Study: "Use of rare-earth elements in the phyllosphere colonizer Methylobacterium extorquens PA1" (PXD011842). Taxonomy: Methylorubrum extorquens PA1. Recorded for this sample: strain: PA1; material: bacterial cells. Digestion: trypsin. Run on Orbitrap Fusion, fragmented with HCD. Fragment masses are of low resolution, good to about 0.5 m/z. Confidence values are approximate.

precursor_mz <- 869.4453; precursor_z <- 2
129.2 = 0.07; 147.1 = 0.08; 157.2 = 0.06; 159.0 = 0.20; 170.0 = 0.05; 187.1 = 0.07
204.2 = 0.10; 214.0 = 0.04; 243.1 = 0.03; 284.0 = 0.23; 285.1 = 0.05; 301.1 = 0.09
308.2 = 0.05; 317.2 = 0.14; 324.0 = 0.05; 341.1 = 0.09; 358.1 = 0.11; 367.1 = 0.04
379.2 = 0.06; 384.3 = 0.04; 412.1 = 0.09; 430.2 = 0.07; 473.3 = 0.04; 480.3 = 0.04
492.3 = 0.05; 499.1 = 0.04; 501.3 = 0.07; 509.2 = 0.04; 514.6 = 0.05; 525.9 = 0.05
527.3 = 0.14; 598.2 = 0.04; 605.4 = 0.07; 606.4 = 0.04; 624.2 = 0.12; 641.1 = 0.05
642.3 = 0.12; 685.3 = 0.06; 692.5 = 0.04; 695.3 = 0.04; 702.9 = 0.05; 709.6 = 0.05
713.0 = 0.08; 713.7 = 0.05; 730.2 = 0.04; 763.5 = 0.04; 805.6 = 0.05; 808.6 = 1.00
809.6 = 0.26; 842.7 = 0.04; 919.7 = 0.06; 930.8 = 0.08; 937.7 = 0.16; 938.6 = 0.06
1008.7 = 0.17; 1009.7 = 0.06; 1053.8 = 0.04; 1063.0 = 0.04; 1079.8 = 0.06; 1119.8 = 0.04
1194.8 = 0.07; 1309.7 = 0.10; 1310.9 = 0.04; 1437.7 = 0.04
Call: WNGADDAAEPPLALIGK - near certain, 99%
Modifications: none; Molecular formula: C78H120N20O25; Precursor error: +1.6 ppm; Intensity explained: 64%; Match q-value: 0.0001; Protein's organism: Methylorubrum extorquens; Order taken from the database: W1-N2, P10-L12
Ions assigned:
129.2 = 0.07 <y1-H2O+>; 147.1 = 0.08 <y1+>; 157.2 = 0.06 <?>; 159.0 = 0.20 <?>; 170.0 = 0.05 <?>; 187.1 = 0.07 <y2-NH3+>
204.2 = 0.10 <y2+>; 214.0 = 0.04 <?>; 243.1 = 0.03 <?>; 284.0 = 0.23 <b2-NH3+>; 285.1 = 0.05 <?>; 301.1 = 0.09 <b2+>
308.2 = 0.05 <?>; 317.2 = 0.14 <y3+>; 324.0 = 0.05 <?>; 341.1 = 0.09 <b3-NH3+>; 358.1 = 0.11 <b3+>; 367.1 = 0.04 <?>
379.2 = 0.06 <?>; 384.3 = 0.04 <?>; 412.1 = 0.09 <b4-NH3+>; 430.2 = 0.07 <y4+>; 473.3 = 0.04 <?>; 480.3 = 0.04 <?>
492.3 = 0.05 <?>; 499.1 = 0.04 <?>; 501.3 = 0.07 <y5+>; 509.2 = 0.04 <?>; 514.6 = 0.05 <?>; 525.9 = 0.05 <?>
527.3 = 0.14 <b5-NH3+>; 598.2 = 0.04 <?>; 605.4 = 0.07 <?>; 606.4 = 0.04 <?>; 624.2 = 0.12 <?>; 641.1 = 0.05 <b6-H2O+>
642.3 = 0.12 <b6-NH3+>; 685.3 = 0.06 <?>; 692.5 = 0.04 <?>; 695.3 = 0.04 <?>; 702.9 = 0.05 <?>; 709.6 = 0.05 <?>
713.0 = 0.08 <?>; 713.7 = 0.05 <?>; 730.2 = 0.04 <b7+>; 763.5 = 0.04 <?>; 805.6 = 0.05 <?>; 808.6 = 1.00 <y8+>
809.6 = 0.26 <y8+ isotope>; 842.7 = 0.04 <?>; 919.7 = 0.06 <?>; 930.8 = 0.08 <?>; 937.7 = 0.16 <y9+>; 938.6 = 0.06 <y9+ isotope>
1008.7 = 0.17 <y10+>; 1009.7 = 0.06 <y10+ isotope>; 1053.8 = 0.04 <?>; 1063.0 = 0.04 <?>; 1079.8 = 0.06 <y11+>; 1119.8 = 0.04 <?>
1194.8 = 0.07 <y12+>; 1309.7 = 0.10 <y13+>; 1310.9 = 0.04 <y13+ isotope>; 1437.7 = 0.04 <y15+>